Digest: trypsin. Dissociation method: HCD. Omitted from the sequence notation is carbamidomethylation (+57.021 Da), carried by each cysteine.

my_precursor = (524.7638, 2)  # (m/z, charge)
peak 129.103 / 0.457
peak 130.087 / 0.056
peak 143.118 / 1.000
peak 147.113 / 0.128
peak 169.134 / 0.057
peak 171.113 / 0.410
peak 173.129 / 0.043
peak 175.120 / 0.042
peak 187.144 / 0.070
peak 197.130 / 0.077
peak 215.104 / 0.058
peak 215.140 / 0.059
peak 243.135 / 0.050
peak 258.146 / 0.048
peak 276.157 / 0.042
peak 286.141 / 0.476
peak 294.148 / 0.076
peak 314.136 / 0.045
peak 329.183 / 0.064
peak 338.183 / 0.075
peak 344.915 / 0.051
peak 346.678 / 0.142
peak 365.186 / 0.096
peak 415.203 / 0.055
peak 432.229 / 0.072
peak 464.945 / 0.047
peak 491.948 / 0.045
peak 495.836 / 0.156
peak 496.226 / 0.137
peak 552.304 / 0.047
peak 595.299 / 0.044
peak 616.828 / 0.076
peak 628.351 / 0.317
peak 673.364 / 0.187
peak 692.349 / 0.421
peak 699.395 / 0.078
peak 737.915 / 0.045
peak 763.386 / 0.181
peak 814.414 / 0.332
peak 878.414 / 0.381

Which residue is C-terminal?
Lysine [K].

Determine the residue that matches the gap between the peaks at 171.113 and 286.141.
The distance between the peaks is 115.028, which fits the residue mass of aspartate (D), 115.027.

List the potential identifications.
AVDAPVMAM(ox)K (98%)

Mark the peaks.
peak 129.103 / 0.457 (y1-H2O+)
peak 130.087 / 0.056 (y1-NH3+)
peak 143.118 / 1.000 (a2+)
peak 147.113 / 0.128 (y1+)
peak 169.134 / 0.057 (int. PV-CO)
peak 171.113 / 0.410 (b2+)
peak 173.129 / 0.043 (none)
peak 175.120 / 0.042 (none)
peak 187.144 / 0.070 (none)
peak 197.130 / 0.077 (int. PV)
peak 215.104 / 0.058 (int. VD)
peak 215.140 / 0.059 (none)
peak 243.135 / 0.050 (none)
peak 258.146 / 0.048 (a3+)
peak 276.157 / 0.042 (none)
peak 286.141 / 0.476 (b3+)
peak 294.148 / 0.076 (y2+)
peak 314.136 / 0.045 (none)
peak 329.183 / 0.064 (none)
peak 338.183 / 0.075 (none)
peak 344.915 / 0.051 (none)
peak 346.678 / 0.142 (y6++)
peak 365.186 / 0.096 (y3+)
peak 415.203 / 0.055 (none)
peak 432.229 / 0.072 (y4-CH4SO+)
peak 464.945 / 0.047 (none)
peak 491.948 / 0.045 (none)
peak 495.836 / 0.156 (none)
peak 496.226 / 0.137 (y4+)
peak 552.304 / 0.047 (none)
peak 595.299 / 0.044 (y5+)
peak 616.828 / 0.076 (none)
peak 628.351 / 0.317 (y6-CH4SO+)
peak 673.364 / 0.187 (none)
peak 692.349 / 0.421 (y6+)
peak 699.395 / 0.078 (none)
peak 737.915 / 0.045 (none)
peak 763.386 / 0.181 (y7+)
peak 814.414 / 0.332 (y8-CH4SO+)
peak 878.414 / 0.381 (y8+)

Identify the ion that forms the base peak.
mz=143.118; ion=a2+; description=the first 2 residues (AV), charge 1+, minus CO